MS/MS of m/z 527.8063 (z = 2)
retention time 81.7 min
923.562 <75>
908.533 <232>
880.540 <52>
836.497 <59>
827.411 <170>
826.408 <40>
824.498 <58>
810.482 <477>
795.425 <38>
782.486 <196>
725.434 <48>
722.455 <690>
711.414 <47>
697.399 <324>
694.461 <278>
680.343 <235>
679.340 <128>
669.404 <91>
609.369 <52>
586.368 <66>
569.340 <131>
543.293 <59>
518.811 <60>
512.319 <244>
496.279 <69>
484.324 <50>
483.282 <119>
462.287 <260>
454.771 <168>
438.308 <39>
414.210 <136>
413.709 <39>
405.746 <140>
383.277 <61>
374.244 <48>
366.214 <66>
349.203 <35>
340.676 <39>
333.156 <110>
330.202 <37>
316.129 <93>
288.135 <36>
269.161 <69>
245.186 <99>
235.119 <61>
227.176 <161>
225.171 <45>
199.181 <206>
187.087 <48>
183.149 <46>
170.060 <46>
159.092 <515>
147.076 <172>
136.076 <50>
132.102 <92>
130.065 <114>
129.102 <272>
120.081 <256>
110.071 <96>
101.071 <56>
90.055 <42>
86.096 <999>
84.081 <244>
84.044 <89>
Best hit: RLLEPLWGA
Conf.: 99%
Chemical formula: C50H79N13O12 | Monoisotopic mass: 1053.5971 Da | Error: +0.9 ppm | Matched intensity: 43% | Cleavages seen: 6 of 8 | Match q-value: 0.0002 | Protein: Transmembrane protein 115 (TMEM115, Q12893) | Protein's organism: Homo sapiens | Stretches of unproven order: R1-L3
Peak identities: 84.044 = imm E-H2O, 86.096 = imm L/I, 90.055 = y1, 147.076 = y2, 159.092 = imm W, 333.156 = y3, 383.277 = b3, 454.771 = b7²⁺, 483.282 = b8²⁺, 484.324 = a4, 512.319 = b4, 543.293 = y5, 609.369 = b5, 694.461 = a6, 722.455 = b6, 880.540 = a7, 908.533 = b7

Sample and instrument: Sample organism: Homo sapiens. Conditions of this sample: run type: fraction series; strain: SK-N-MC expressing HLA-A*02:01; material: cells; health: Ewing sarcoma; treatment: interferon gamma; dose: 100 IU/mL; time: 24 h; extract: HLA class I peptides (bb7.2 immunoprecipitation); fraction: 9. The workflow contained no protease digestion step. Precursors were fragmented using HCD; instrument: Orbitrap Fusion.